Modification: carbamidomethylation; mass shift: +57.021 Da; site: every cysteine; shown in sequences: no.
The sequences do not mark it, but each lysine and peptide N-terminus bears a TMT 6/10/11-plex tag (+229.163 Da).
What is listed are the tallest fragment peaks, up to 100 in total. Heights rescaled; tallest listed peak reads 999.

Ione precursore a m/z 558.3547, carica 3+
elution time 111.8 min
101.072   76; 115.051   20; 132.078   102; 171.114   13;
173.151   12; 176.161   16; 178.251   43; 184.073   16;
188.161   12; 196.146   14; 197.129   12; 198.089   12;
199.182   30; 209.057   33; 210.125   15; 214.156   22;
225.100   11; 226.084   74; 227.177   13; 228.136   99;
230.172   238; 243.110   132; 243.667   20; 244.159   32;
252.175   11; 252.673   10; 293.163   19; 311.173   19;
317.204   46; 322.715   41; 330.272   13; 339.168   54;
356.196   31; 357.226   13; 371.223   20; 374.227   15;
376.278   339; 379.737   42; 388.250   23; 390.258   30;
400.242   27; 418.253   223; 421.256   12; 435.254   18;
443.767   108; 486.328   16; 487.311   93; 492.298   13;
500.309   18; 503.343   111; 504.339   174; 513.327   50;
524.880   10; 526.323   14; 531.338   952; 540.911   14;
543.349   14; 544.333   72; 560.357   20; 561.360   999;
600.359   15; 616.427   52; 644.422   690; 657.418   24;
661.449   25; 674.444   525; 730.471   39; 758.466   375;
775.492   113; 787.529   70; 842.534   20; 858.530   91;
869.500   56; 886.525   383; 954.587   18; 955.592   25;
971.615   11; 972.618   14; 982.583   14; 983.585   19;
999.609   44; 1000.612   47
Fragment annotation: [(101.072, "immonium Q"), (171.114, "internal-LG"), (199.182, "internal-LL-CO"), (227.177, "internal-LL"), (228.136, "internal-LN"), (230.172, "tag ion"), (243.110, "internal-NQ"), (244.159, "y(2)-NH3++"), (252.673, "y(2)++"), (317.204, "b(1)+"), (356.196, "internal-LNQ"), (376.278, "y(1)+"), (390.258, "a(2)+"), (400.242, "b(2)-H2O+"), (418.253, "b(2)+"), (486.328, "y(2)-H2O+"), (487.311, "y(2)-NH3+"), (503.343, "a(3)+"), (504.339, "y(2)+"), (513.327, "b(3)-H2O+"), (531.338, "b(3)+"), (543.349, "y(3)-H2O+"), (544.333, "y(3)-NH3+"), (561.360, "y(3)+"), (616.427, "a(4)+"), (644.422, "b(4)+"), (657.418, "y(4)-NH3+"), (674.444, "y(4)+"), (730.471, "a(5)+"), (758.466, "b(5)+"), (787.529, "y(5)+"), (858.530, "a(6)+"), (869.500, "b(6)-NH3+"), (886.525, "b(6)+"), (971.615, "a(7)+"), (982.583, "b(7)-NH3+"), (999.609, "b(7)+"), (1000.612, "b(7)+ M+1")]
Best hit: STLLNQLLGQK 0.99
PTMs: only the fixed ones
Theoretical neutral mass: 1672.0289 Da
Share of listed intensity explained: 84%
Cleavages seen: 10 of 10
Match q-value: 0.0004

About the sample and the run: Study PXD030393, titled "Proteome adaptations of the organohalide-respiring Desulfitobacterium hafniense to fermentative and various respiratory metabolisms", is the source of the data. Species: Desulfitobacterium hafniense DCB-2. Sample conditions: strain: DCB-2; material: cells; extract: OFF-Gel peptide fraction; fraction: 12. Digestion: trypsin. Instrument: Orbitrap Fusion Lumos (fragmentation by HCD).